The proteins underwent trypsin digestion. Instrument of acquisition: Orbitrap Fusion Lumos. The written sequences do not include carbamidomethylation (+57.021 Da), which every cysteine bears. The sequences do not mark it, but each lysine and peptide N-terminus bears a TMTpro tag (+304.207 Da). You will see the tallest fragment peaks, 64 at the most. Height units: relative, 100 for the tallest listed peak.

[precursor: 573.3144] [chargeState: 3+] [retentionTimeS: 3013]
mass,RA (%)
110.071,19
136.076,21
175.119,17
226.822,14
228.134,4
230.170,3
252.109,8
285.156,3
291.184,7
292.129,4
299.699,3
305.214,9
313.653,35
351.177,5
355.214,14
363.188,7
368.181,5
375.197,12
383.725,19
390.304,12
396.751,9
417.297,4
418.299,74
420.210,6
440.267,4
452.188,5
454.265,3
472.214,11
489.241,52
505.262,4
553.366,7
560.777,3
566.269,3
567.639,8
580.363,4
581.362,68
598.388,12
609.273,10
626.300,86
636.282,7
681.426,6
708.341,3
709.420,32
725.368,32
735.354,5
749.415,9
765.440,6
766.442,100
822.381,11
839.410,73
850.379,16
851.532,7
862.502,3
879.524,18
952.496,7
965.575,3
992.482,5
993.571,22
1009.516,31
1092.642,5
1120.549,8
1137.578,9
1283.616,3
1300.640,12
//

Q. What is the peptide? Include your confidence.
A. LYQGINVHNAER
Reliability: 99%

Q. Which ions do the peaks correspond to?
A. 175.12 [y1], 375.20 [y3], 489.24 [y4], 626.30 [y5], 313.65 [y5^2+], 725.37 [y6], 363.19 [y6^2+], 839.41 [y7], 420.21 [y7^2+], 952.50 [y8], 1009.52 [y9], 505.26 [y9^2+], 1137.58 [y10], 1300.64 [y11], 418.30 [b1], 581.36 [b2], 709.42 [b3], 766.44 [b4], 879.52 [b5], 993.57 [b6], 1092.64 [b7], 472.21 [y4-NH3], 609.27 [y5-NH3], 708.34 [y6-NH3], 822.38 [y7-NH3], 992.48 [y9-NH3], 1120.55 [y10-NH3], 560.78 [y10-NH3^2+], 1283.62 [y11-NH3], 749.42 [b4-NH3], 862.50 [b5-NH3], 390.30 [a1], 553.37 [a2], 681.43 [a3], 851.53 [a5], 965.58 [a6], 567.64 [precursor-NH3^3+], 228.13 [IN internal], 252.11 [HN internal], 285.16 [GIN internal], 292.13 [YQ internal], 351.18 [NVH internal], 452.19 [HNAE internal], 110.07 [H immonium], 136.08 [Y immonium], 305.21 [cleaved tag]